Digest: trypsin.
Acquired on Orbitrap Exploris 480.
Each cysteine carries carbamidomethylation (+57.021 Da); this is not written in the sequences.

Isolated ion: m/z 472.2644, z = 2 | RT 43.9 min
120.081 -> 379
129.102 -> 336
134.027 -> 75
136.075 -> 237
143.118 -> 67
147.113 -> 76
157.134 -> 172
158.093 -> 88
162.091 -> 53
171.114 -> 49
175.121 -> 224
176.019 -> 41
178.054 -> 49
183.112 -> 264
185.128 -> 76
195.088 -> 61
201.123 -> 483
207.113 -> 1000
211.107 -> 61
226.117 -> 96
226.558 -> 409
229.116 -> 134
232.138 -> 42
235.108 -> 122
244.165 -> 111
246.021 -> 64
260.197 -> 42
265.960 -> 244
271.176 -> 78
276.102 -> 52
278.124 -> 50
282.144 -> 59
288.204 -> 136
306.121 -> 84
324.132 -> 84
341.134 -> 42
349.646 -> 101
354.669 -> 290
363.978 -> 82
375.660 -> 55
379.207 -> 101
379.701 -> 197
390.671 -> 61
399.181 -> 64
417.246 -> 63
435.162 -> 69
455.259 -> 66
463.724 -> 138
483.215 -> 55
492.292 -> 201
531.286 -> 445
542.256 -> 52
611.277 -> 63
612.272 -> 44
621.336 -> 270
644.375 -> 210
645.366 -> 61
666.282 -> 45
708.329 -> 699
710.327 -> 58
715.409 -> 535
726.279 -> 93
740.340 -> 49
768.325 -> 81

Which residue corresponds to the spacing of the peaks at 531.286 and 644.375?
The gap is 113.089, which matches leucine or isoleucine (L/I), residue mass 113.084.

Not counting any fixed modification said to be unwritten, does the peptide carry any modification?
No modifications to list.

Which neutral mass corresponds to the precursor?
It comes to 942.514 Da, via (m/z − 1.00728) × 2.

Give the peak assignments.
715.41 y6, 201.12 a2, 531.29 y4, 175.12 y1, 644.38 y5, 288.20 y2, 229.12 b2, 158.09 y1-NH3, 271.18 y2-NH3, 417.25 y3, 211.11 b2-H2O, 282.14 b3-H2O

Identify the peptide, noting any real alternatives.
1. EVALNELR	0.99

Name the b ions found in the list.
b2.

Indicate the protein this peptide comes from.
Hydrogenase, Fe-only (Ferpe_0862, H9UBT3), residues 648 to 655.

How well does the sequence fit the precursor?
The computed m/z is 472.2640; the error is therefore +0.8 ppm.

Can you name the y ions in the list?
y1, y2, y3, y4, y5 and y6.